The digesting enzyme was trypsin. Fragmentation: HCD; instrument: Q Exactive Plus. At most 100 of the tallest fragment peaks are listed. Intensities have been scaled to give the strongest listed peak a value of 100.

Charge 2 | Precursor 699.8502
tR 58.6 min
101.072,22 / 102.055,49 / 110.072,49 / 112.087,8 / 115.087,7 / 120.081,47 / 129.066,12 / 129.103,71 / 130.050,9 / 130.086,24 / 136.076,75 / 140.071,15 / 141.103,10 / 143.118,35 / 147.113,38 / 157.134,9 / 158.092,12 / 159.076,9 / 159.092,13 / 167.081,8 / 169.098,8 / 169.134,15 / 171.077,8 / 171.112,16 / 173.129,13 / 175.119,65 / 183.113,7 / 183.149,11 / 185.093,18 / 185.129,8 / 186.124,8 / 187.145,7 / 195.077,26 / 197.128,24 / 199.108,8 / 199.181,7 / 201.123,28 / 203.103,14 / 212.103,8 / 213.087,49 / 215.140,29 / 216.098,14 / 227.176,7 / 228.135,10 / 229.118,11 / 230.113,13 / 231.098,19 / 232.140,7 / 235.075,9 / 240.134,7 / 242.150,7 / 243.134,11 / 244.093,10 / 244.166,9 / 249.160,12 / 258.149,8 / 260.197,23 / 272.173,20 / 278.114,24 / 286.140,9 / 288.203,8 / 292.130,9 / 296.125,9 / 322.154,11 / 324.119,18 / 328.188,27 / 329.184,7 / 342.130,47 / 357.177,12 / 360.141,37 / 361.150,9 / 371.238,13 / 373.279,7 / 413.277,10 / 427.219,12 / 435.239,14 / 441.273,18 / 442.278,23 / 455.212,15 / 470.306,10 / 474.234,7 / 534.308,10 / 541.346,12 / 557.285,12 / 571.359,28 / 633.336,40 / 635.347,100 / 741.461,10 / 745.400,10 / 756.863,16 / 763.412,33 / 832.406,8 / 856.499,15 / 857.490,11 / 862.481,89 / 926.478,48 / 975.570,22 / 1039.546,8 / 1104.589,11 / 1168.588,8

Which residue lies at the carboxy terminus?
Residue: arginine (R).

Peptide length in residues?
The peptide is 11 residues long.

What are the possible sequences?
ETEIYQTVLM[+15.9949]R, 99%

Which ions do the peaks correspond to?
[(101.07, "imm(Q)"), (102.06, "a1"), (112.09, "imm(R-17)"), (136.08, "imm(Y)"), (158.09, "y1-17"), (175.12, "y1"), (203.10, "a2"), (213.09, "b2-18"), (231.10, "b2"), (322.15, "y2"), (329.18, "internal QTV"), (342.13, "b3-18"), (360.14, "b3"), (371.24, "y3-64"), (435.24, "y3"), (455.21, "b4-18"), (470.31, "y4-64"), (534.31, "y4"), (571.36, "y5-64"), (635.35, "y5"), (745.40, "y6-18"), (763.41, "y6"), (862.48, "y7-64"), (926.48, "y7")]